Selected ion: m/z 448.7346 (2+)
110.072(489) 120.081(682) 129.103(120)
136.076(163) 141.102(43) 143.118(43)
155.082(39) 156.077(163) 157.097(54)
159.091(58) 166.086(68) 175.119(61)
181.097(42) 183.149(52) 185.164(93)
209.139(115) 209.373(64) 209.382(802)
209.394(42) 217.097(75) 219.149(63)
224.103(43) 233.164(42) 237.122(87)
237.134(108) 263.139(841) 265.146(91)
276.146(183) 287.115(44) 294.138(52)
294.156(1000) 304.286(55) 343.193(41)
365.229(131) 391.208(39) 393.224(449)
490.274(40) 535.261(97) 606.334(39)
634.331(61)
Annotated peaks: {"110.072": "Imm-H", "120.081": "Imm-F", "129.103": "a_2", "155.082": "int. PG", "157.097": "b_2", "166.086": "y_1", "209.139": "int. VH-CO", "237.134": "int. VH", "263.139": "y_2", "265.146": "b_6-H2O++", "276.146": "b_3-H2O", "294.156": "b_3", "365.229": "a_4", "391.208": "int. HVPG", "393.224": "b_4", "490.274": "b_5", "606.334": "a_7", "634.331": "b_7"}
Peptide call: GVHVPGSPF
Posterior probability: 99%
Runners-up: none close
Molecular formula: C42H61N11O11 | Monoisotopic mass: 895.4552 Da | Mass error: -0.6 ppm | Measured neutral mass: 895.455 Da

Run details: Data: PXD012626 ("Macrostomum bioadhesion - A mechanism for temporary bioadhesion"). The biological material was derived from Macrostomum lignano. Conditions of this sample: strain: DV1. Proteins were subjected to digestion with trypsin. The peptide ions were fragmented by HCD; the mass spectrometer was Q Exactive.